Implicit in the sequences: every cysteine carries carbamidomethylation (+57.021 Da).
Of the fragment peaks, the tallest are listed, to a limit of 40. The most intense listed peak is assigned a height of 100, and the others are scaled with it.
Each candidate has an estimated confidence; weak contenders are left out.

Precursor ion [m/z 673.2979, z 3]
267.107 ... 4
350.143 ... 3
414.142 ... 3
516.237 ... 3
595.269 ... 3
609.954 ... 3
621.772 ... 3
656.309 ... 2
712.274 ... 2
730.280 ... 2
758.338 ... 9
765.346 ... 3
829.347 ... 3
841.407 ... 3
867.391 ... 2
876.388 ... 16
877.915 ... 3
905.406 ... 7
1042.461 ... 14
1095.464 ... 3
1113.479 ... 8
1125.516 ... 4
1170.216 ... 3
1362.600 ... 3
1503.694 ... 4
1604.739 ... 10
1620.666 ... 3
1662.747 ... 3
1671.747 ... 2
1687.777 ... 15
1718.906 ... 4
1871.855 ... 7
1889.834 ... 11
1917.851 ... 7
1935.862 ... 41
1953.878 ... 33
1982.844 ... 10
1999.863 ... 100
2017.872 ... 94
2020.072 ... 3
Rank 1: EHM(ox)TTNVFHFTFM(ox)SEK
Match confidence: 99%
Modifications: oxidation on M3 and oxidation on M13; Chemical formula: C89H128N22O28S2; Theoretical neutral mass: 2016.8710 Da; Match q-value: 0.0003; Measured neutral mass: 2016.872 Da; Order not fixed by the main ion series: E1-H2, T5-N6, T11-K16
Peak labels:
y6: 758.338
y7 +F: 905.406
y8 +H: 1042.461
y9++ +F: 595.269
y12 +TNV: 1503.694
y13 +T: 1604.739
y14++ +M(ox): 876.388
b2 +EH: 267.107
b3 +M(ox): 414.142
b6 +TTN: 730.280
b7 +V: 829.347
b9 +FH: 1113.479
y7-CH4SO: 841.407
y14-CH4SO: 1687.777
y14-H2O++: 867.391
b3-CH4SO: 350.143
b6-H2O: 712.274
b7-CH4SO: 765.346
b9-H2O: 1095.464
b10-H2O++: 621.772
precursor: 2017.872

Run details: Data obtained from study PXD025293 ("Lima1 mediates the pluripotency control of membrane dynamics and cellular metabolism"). Sample organism: Mus musculus. Experimental condition: treatment: proximity-dependent biotinylation of Lima1 interactors; extract: anti-biotin antibody enrichment of biotinylated peptides. Digestion: trypsin. Instrument of acquisition: timsTOF Pro. Processing: isotope clusters collapsed and converted to charge 1; other peaks left as measured.